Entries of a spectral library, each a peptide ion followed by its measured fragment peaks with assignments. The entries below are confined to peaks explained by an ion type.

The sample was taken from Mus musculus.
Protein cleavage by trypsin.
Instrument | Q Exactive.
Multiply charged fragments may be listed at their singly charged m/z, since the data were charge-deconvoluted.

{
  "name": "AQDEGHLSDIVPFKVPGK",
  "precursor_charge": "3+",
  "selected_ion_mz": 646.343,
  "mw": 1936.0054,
  "msms": {"147.113": [7, "y1"],"155.081": [4, "PG internal"],"183.077": [6, "b2-NH3"],"195.089": [2, "GH internal"],"200.103": [6, "b2"],"204.135": [20, "y2"],"217.134": [17, "PF-CO internal"],"245.130": [16, "PF internal"],"276.171": [4, "FK internal"],"301.188": [100, "y3"],"373.225": [32, "PFK internal"],"400.259": [12, "y4"],"439.161": [8, "DEGH internal"],"472.294": [77, "VPFK internal"],"610.261": [8, "a6"],"638.258": [12, "b6"],"675.416": [4, "y6"],"751.339": [5, "b7"],"772.474": [28, "y7"],"935.386": [5, "b9-H2O"],"953.396": [55, "b9"],"1066.476": [17, "b10"]}
}
Chance of being right: 99%